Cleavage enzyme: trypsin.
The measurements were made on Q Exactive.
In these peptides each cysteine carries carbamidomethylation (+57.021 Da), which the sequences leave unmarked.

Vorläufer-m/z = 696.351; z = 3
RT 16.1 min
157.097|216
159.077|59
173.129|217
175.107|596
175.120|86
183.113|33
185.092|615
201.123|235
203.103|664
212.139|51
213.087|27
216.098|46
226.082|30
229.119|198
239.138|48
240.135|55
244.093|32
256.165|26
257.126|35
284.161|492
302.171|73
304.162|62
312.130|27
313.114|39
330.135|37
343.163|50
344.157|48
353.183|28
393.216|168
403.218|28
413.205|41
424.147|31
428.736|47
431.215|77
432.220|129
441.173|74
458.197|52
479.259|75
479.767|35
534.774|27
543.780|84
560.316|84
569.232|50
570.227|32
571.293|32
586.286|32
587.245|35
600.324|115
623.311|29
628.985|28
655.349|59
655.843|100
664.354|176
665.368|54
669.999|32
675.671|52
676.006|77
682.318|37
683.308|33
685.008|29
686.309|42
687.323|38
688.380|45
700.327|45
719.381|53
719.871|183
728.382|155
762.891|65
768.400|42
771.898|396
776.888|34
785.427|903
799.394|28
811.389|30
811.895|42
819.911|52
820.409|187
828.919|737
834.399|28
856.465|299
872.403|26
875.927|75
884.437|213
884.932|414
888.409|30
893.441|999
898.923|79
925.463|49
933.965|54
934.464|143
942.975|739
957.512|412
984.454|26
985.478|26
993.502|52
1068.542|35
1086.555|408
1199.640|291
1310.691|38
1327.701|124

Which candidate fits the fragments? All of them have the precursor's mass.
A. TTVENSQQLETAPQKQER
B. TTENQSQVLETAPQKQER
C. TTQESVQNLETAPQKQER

Chosen: A (TTVENSQQLETAPQKQER). b and y ions with a match: 27 for A, 19 for B and 19 for C.

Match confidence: high
Peak labels: 175.12 y1 | 304.16 y2 | 432.22 y3 | 560.32 y4 | 688.38 y5 | 785.43 y6 | 393.22 y6^2 | 856.47 y7 | 428.74 y7^2 | 957.51 y8 | 479.26 y8^2 | 1086.56 y9 | 543.78 y9^2 | 1199.64 y10 | 600.32 y10^2 | 1327.70 y11 | 664.35 y11^2 | 728.38 y12^2 | 771.90 y13^2 | 828.92 y14^2 | 893.44 y15^2 | 942.98 y16^2 | 628.99 y16^3 | 993.50 y17^2 | 203.10 b2 | 302.17 b3 | 431.22 b4 | 888.41 b8 | 768.40 y6-NH3 | 1068.54 y9-H2O | 534.77 y9-H2O^2 | 655.35 y11-H2O^2 | 655.84 y11-NH3^2 | 719.38 y12-H2O^2 | 719.87 y12-NH3^2 | 762.89 y13-H2O^2 | 820.41 y14-NH3^2 | 884.44 y15-H2O^2 | 884.93 y15-NH3^2 | 933.97 y16-H2O^2 | 934.46 y16-NH3^2 | 185.09 b2-H2O | 284.16 b3-H2O | 413.21 b4-H2O | 175.11 a2 | 403.22 a4 | 173.13 internal-TV-CO | 183.11 internal-TV-H2O | 201.12 internal-TV | 216.10 internal-SQ | 226.08 internal-EN-H2O | 229.12 internal-VE | 244.09 internal-EN | 257.13 internal-QQ | 343.16 internal-VEN | 344.16 internal-SQQ | 458.20 internal-NSQQ | 479.77 y8^2 iso1